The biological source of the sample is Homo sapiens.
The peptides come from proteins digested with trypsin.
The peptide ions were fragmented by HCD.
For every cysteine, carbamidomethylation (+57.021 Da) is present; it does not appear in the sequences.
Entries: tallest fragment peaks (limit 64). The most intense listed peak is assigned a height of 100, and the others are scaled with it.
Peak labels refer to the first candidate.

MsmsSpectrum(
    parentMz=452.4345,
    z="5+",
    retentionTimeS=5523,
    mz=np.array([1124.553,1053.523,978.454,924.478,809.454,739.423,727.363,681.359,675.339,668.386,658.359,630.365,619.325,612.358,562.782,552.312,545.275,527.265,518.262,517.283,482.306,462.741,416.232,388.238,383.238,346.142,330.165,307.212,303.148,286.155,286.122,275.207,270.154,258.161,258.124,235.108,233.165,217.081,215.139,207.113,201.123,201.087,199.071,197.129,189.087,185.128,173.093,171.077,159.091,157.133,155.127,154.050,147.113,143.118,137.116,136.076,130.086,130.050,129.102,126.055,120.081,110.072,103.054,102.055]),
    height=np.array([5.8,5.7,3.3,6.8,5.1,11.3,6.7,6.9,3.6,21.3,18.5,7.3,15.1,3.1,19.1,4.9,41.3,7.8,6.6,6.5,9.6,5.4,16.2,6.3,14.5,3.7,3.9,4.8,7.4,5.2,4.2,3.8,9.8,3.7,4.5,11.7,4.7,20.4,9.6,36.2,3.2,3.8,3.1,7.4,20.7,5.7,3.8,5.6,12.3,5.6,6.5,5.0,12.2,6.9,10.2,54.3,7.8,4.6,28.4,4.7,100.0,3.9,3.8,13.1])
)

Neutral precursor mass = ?
2257.136 Da = 5 × (m/z − 1.00728).

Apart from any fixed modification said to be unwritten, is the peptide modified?
No, none to report.

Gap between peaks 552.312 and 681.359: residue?
The observed gap, 129.047, agrees with the residue mass of glutamate (E), 129.043.

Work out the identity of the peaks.
y1 +K = 147.11; y2 +K = 275.21; y4 +NY = 552.31; y5 +E = 681.36; y6 +K = 809.45; y7 +D = 924.48; y7^2 = 462.74; y8 +E = 1053.52; y8^2 = 527.27; y9 +A = 1124.55; y9^2 = 562.78; y10^2 +L = 619.33; y1-H2O = 129.10; y1-NH3 = 130.09; y8-H2O^2 = 518.26; y11-NH3^2 = 675.34; immonium E = 102.06; immonium F = 120.08; immonium Y = 136.08

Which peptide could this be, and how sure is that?
#1 KCLELFTELAEDKENYKK, probability 0.99

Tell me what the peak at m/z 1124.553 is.
mz=1124.553; ion=y9; description=the last 9 residues (AEDKENYKK), charge 1+